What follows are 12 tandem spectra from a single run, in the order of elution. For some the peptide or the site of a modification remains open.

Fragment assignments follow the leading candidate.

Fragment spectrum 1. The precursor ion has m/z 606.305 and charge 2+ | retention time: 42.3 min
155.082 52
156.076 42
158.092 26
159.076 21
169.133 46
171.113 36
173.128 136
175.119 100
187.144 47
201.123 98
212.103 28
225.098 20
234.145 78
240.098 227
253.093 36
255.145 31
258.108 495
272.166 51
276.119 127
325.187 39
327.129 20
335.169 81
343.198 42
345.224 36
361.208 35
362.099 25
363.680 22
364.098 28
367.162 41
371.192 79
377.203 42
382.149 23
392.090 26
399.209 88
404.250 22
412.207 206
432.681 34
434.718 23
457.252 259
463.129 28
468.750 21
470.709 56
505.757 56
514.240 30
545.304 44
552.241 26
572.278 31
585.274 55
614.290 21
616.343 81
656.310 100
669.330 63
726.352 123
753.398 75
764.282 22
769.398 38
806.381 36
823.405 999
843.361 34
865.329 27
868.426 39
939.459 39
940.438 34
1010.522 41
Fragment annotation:
y1 +R 175.119
y4 +GQP 457.252
y5 +D 572.278
y6 +P 669.330
y6++ 335.169
y7 +G 726.352
y7++ 363.680
y8 +P 823.405
y8++ 412.207
y9++ +I 468.750
b3 +SST 276.119
b10 940.438
y1-NH3 158.092
y2-NH3 255.145
y8-NH3 806.381
b3-H2O 258.108
b4-H2O 371.192
internal-PG 155.082
internal-GPDG 327.129
internal-PGPD 367.162
internal-PGPDGQ 552.241
Suggested sequence: SSTIPGPDGQPR [0.99]
Calculated mass: 1210.5942 Da; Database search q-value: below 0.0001
Apparently also in the isolation window: QGEVDHDTYIAADSHR, 3+, precursor 605.27. Ions: y3 399.209, y4 514.240, y5 585.274, y6 656.310, y7 769.398

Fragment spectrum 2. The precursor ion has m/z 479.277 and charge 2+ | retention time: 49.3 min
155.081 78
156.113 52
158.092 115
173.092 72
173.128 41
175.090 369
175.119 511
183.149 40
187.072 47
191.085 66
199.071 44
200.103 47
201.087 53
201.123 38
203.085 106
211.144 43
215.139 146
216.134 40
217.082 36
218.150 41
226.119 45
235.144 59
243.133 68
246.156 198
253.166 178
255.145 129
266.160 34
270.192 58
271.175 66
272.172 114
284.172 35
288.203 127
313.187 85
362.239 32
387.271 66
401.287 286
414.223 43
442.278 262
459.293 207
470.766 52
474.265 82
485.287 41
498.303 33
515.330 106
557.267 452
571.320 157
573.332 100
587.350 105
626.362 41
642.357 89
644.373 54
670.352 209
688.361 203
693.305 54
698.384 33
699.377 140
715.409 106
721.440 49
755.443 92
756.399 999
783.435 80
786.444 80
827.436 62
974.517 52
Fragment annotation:
y1 +R 175.119
y2 +L 288.203
y3 +L 401.287
y5 +GD 573.332
y6 +D 688.361
b2 +LR 270.192
b5 +DGD 557.267
b6 +L 670.352
b7 +L 783.435
y1-NH3 158.092
y2-NH3 271.175
y4-H2O 498.303
y7-NH3 827.436
y7-NH3++ 414.223
b2-NH3 253.166
a7 755.443
p-NH3++ 470.766
Suggested sequence: LRDGDLLR [0.99]
Calculated mass: 956.5403 Da; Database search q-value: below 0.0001
Apparently also in the isolation window: AMGGAEGLPR, 2+, precursor 479.74. Ions: b2 203.085, y2 272.172, y4 442.278, y5 571.320, y6 642.357, y7 699.377, y8 756.399

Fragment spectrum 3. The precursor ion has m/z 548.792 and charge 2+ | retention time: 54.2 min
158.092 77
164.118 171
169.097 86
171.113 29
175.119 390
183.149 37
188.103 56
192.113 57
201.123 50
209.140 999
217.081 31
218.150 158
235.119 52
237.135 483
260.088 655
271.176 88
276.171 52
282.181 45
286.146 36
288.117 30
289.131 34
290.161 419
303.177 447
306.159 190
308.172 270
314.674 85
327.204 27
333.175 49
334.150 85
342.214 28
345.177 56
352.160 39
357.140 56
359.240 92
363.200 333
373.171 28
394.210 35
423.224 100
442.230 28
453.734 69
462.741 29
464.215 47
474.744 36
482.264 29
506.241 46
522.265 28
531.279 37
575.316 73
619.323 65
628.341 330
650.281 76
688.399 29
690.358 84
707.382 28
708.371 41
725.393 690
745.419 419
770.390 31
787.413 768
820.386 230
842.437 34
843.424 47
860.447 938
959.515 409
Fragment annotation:
y1 +R 175.119
y3 +AL 359.240
y5 +SE 575.316
y6 +L 688.399
y7 +G 745.419
y8 +D 860.447
y9 +V 959.515
b2 +HV 237.135
b3 +D 352.160
b5 +GL 522.265
y1-NH3 158.092
y2-NH3 271.176
y3-NH3 342.214
y8-H2O 842.437
y8-NH3 843.424
b3-H2O 334.150
a2 209.140
internal-LS 201.123
internal-SE 217.081
internal-SEA 288.117
internal-DGLS 373.171
Suggested sequence: HVDGLSEALR [0.99]
Calculated mass: 1095.5673 Da; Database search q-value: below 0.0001
Apparently also in the isolation window: GLHPAIAEMR, 2+, precursor 547.79. Ions: b2 171.113, y2 306.159, b3 308.172, y4 506.241, y5 619.323, y6 690.358, y7 787.413

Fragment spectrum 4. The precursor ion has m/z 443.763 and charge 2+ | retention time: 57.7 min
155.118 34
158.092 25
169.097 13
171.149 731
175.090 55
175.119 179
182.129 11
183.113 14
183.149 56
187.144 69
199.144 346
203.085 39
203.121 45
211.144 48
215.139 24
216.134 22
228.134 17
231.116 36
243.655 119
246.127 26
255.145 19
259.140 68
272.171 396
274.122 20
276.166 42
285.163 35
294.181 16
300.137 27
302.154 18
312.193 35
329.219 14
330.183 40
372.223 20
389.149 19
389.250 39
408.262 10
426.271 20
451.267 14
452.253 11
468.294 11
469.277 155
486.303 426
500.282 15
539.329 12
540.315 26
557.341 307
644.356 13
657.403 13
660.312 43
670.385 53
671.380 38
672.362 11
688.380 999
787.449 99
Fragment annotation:
y1 +R 175.119
y2 +T 276.166
y3 +L 389.250
y4 +P 486.303
y4++ 243.655
y5 +A 557.341
y6 +M 688.380
y7 +V 787.449
b2 +VV 199.144
b3 +M 330.183
y1-NH3 158.092
y2-NH3 259.140
y3-NH3 372.223
y4-H2O 468.294
y4-NH3 469.277
y5-H2O 539.329
y5-NH3 540.315
a2 171.149
internal-AP 169.097
internal-MA-CO 175.090
internal-PL-CO 183.149
internal-LT-CO 187.144
internal-MA 203.085
internal-VM-CO 203.121
internal-PL 211.144
internal-LT 215.139
internal-VM 231.116
internal-PLT-H2O 294.181
internal-MAP 300.137
internal-VMA 302.154
internal-PLT 312.193
Suggested sequence: VVMAPLTR [0.99]
Calculated mass: 885.5106 Da; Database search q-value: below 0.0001

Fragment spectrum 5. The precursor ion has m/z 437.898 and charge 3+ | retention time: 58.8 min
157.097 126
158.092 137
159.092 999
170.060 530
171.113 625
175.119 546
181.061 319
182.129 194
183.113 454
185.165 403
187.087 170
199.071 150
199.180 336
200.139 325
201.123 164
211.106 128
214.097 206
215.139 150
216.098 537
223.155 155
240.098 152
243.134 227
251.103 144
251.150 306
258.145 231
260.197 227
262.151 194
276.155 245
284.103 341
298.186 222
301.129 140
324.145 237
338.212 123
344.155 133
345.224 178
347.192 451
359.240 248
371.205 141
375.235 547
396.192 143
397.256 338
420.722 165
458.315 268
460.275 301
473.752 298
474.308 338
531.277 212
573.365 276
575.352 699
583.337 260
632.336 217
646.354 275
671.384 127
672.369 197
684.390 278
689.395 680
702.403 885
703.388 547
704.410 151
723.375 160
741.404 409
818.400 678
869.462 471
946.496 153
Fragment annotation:
y2 +LK 260.197
y3 +H 397.256
y4 +W 583.337
y6 +GT 741.404
y6++ 371.205
y8 +GA 869.462
b2 +SQ 216.098
b3 +Q 344.155
b2-NH3 199.071
immonium W 159.092
Suggested sequence: SQQVGAGTWHLK [0.99]
Calculated mass: 1310.6731 Da; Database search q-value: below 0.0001

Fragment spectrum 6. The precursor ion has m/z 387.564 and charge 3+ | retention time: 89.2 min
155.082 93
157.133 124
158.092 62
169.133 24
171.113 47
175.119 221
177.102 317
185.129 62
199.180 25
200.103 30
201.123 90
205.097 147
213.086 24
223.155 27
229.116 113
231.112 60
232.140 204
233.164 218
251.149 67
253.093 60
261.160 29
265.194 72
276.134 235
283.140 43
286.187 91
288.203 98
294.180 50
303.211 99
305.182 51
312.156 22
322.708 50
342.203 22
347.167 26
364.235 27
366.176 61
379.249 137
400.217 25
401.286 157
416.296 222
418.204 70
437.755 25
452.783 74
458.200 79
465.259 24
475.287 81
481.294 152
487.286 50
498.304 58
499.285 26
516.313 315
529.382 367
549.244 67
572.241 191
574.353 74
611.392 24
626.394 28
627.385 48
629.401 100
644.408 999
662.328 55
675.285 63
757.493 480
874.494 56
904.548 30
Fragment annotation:
y2 +RK 303.211
y3 +I 416.296
y4 +L 529.382
y4++ 265.194
y5 +D 644.408
y5++ 322.708
y6 +I 757.493
y6++ 379.249
y7++ +F 452.783
y8++ +G 481.294
b3 +GAA 200.103
y2-NH3 286.187
y5-H2O 626.394
y5-NH3 627.385
internal-GF-CO 177.102
internal-ID-CO 201.123
internal-GF 205.097
internal-ID 229.116
internal-FI-CO 233.164
internal-FI 261.160
internal-AGF 276.134
internal-IDL 342.203
internal-DLIR 498.304
Suggested sequence: GAAGFIDLIRK [0.99]
Calculated mass: 1159.6713 Da; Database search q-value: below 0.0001

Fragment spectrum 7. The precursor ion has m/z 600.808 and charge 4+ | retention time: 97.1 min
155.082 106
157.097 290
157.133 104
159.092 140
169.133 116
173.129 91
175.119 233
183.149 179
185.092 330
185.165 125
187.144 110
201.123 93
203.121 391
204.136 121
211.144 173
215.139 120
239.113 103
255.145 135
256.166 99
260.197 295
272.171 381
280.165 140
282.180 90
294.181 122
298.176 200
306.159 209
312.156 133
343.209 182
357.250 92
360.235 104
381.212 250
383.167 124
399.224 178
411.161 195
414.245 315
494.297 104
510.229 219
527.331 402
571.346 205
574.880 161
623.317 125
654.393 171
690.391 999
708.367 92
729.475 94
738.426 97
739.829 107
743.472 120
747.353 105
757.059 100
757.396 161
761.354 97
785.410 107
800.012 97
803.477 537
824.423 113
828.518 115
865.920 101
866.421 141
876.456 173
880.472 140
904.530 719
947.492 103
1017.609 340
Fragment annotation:
y2 +IK 260.197
y3++ +F 204.136
y15++ 880.472
y20+++ 757.059
y20+++ M+1 757.396
Suggested sequence: MGDTHVLC(cam)TATIEDRVPPFIK [0.50]

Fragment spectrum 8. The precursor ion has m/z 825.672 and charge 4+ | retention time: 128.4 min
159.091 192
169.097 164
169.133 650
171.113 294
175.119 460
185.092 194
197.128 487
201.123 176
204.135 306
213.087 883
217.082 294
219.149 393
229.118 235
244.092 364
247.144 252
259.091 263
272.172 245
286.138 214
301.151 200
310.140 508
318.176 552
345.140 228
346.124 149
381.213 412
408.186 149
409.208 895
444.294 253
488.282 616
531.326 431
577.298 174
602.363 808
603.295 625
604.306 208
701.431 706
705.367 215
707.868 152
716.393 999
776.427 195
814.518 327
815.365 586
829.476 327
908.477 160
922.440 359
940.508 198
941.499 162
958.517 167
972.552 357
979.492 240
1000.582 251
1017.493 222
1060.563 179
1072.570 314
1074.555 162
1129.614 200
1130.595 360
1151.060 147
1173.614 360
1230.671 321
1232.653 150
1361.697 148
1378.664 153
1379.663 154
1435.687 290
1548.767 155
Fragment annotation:
y2 +GK 204.135
y3 +N 318.176
y5 +GL 488.282
y7 +LD 716.393
y8 +L 829.476
y10 +DQ 1072.570
y11 +T 1173.614
b2 +AV 171.113
b31++ 1548.767
y3-NH3 301.151
y9-NH3 940.508
internal-GAD 244.092
internal-EGV 286.138
internal-PDP 310.140
internal-TDQ 345.140
internal-VPDP 409.208
internal-PDPVPA 577.298
Suggested sequence: AVPDPVPAPGELREGVEGADGLTDQLLDGLNGK [0.90]
Calculated mass: 3298.6681 Da; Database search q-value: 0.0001

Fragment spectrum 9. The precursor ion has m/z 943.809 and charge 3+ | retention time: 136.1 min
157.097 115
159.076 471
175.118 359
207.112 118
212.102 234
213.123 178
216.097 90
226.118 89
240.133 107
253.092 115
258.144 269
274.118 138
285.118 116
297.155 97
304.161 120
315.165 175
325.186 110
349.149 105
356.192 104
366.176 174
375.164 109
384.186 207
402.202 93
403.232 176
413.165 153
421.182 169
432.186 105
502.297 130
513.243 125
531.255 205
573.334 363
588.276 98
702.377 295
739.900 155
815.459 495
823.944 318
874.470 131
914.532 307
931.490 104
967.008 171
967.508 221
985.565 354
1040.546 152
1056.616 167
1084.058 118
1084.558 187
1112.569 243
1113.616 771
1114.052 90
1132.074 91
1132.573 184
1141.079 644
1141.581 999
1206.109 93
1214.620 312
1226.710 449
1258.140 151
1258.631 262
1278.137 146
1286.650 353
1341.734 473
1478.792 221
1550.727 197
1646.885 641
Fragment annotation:
y1 +R 175.118
y2 +E 304.161
y3 +V 403.232
y4 +V 502.297
y5 +A 573.334
y6 +E 702.377
y7 +L 815.459
y8 +V 914.532
y9 +A 985.565
y11 +GA 1113.616
y12 +L 1226.710
y13 +D 1341.734
y14 +H 1478.792
y14++ 739.900
y16 +PA 1646.885
y16++ 823.944
y17++ +T 874.470
y18++ +N 931.490
y19++ +A 967.008
y20++ +F 1040.546
y21++ +S 1084.058
y22++ +G 1112.569
y23++ +G 1141.079
y24++ +F 1214.620
y25++ +S 1258.140
y26++ +G 1286.650
b2 +TG 159.076
b3 +V 258.144
b4 +G 315.165
b5 +S 402.202
y23-H2O++ 1132.074
y23-NH3++ 1132.573
y24-NH3++ 1206.109
y26-NH3++ 1278.137
b3-H2O 240.133
b4-H2O 297.155
b5-H2O 384.186
b6-H2O 531.255
b7-H2O 588.276
internal-GV 157.097
internal-NT 216.097
internal-HD 253.092
internal-GSFG 349.149
internal-HDL 366.176
internal-PAHD 421.182
y19++ M+1 967.508
y21++ M+1 1084.558
y23++ M+1 1141.581
y25++ M+1 1258.631
Suggested sequence: TGVGSFGGSFANTPAHDLGAAVLEAVVER [0.99]
Calculated mass: 2828.4093 Da; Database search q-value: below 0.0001

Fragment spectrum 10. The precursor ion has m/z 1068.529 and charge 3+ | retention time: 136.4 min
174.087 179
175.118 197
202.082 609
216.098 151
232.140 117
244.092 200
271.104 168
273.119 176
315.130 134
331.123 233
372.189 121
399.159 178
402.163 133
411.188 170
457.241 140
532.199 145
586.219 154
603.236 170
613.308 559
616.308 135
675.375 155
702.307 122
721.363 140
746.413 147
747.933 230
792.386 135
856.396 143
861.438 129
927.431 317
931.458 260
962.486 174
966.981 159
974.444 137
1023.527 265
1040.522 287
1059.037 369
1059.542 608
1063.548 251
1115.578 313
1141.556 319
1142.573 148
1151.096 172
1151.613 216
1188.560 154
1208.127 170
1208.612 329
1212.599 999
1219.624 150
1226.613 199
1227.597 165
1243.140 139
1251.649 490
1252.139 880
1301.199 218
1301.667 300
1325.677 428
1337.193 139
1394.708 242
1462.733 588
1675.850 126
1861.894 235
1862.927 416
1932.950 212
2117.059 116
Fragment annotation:
y1 +R 175.118
y2 +G 232.140
y5 +YAF 613.308
y7 +QD 856.396
y8 +A 927.431
y9 +L 1040.522
y10 +T 1141.556
y11 +A 1212.599
y12 +I 1325.677
y13 +H 1462.733
y15 +NV 1675.850
y17 +GE 1861.894
y17++ 931.458
y18 +A 1932.950
y18++ 966.981
y19++ +L 1023.527
y20 +A 2117.059
y20++ 1059.037
y21++ +I 1115.578
y22++ +A 1151.096
y23++ +N 1208.127
y24++ +S 1251.649
b2 +NS 202.082
b5 +SQD 532.199
b6 +A 603.236
b7 +V 702.307
y22-NH3++ 1142.573
y24-NH3++ 1243.140
b3-H2O 271.104
b4-H2O 399.159
b6-NH3 586.219
a2 174.087
internal-SQ 216.098
internal-QD 244.092
internal-SNA 273.119
internal-QDA 315.130
internal-SQD 331.123
internal-AVSN 372.189
internal-SQDA 402.163
y20++ M+1 1059.542
y24++ M+1 1252.139
Suggested sequence: NSSQDAVSNAIALAGENVHIATLAQDYAFGR [0.99]
Calculated mass: 3202.5643 Da; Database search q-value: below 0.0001

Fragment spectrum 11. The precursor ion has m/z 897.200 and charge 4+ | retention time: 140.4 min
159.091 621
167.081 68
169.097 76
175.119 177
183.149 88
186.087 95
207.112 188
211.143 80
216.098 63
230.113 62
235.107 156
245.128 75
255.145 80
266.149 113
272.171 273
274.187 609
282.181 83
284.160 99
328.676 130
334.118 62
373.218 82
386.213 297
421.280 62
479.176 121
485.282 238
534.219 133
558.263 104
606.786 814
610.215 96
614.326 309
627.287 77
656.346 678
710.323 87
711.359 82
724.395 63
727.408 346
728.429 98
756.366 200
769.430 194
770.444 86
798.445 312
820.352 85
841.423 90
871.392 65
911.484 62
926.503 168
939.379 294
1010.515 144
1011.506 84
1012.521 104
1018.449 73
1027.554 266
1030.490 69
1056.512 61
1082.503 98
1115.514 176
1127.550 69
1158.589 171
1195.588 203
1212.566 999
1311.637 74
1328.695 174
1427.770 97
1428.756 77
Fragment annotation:
y1 +R 175.119
y2 +P 272.171
y3 +N 386.213
y4 +V 485.282
y5 +E 614.326
y6 +L 727.408
y7 +A 798.445
y8 +Q 926.503
y9 +T 1027.554
y10 +M 1158.589
y12 +GL 1328.695
y13 +V 1427.770
b2 +AY 235.107
b4 +ED 479.176
b5 +M 610.215
b7 +PL 820.352
b9 +PI 1030.490
y2-NH3 255.145
y9-NH3 1010.515
y12-NH3++ 656.346
y17-NH3++ 911.484
a2 207.112
internal-PSV-H2O 266.149
internal-PIA 282.181
internal-PSV 284.160
internal-PLPI 421.280
internal-PIAC(cam)GQ 627.287
Suggested sequence: AYEDMPLPIAC(cam)GQTISQPSVVGLMTQALEVNPR [0.99]
Calculated mass: 3584.7677 Da; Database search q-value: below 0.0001

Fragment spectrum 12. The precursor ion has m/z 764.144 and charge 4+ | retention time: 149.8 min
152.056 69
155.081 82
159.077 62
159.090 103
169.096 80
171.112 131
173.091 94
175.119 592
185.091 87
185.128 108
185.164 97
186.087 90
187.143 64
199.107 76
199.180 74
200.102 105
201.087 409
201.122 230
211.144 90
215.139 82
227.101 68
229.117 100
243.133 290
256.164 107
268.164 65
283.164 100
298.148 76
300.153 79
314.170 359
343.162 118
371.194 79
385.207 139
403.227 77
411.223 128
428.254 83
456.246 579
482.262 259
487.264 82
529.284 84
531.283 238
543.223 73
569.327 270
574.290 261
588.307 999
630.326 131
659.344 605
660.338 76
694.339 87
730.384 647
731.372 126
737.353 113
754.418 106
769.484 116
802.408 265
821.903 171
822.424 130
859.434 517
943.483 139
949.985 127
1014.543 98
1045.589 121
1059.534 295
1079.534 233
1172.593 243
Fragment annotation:
y1 +R 175.119
y3 +LD 403.227
y5 +GA 531.283
y6 +G 588.307
y7 +A 659.344
y8 +A 730.384
y9 +E 859.434
y12 +EAL 1172.593
b2 +AE 201.087
b3 +I 314.170
b4 +A 385.207
b5 +A 456.246
b6 +I 569.327
a2 173.091
internal-AP 169.096
internal-PT-CO 171.112
internal-SP 185.091
internal-IA 185.128
internal-AN 186.087
internal-PT 199.107
internal-AAG 200.102
internal-LD-CO 201.122
internal-EI-CO 215.139
internal-PE 227.101
internal-LD 229.117
internal-EI 243.133
internal-IAA 256.164
internal-IAD 300.153
internal-AIAD 371.194
internal-PTFANV 630.326
Suggested sequence: AEIAAIADSPEAPTFANVIEALEAAGGALDR [0.90]
Calculated mass: 3052.5353 Da; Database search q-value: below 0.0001

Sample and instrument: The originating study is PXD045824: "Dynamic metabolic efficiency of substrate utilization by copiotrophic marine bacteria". The study's record names Alteromonas macleodii and Ruegeria pomeroyi DSS-3. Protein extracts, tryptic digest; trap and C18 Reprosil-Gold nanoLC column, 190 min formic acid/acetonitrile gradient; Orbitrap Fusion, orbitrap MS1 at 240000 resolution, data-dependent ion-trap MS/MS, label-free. Sample conditions: strain: DSS-3; material: cells; medium: glucose + acetate. Digestion: trypsin. Tandem mass spectra were obtained on Orbitrap Fusion.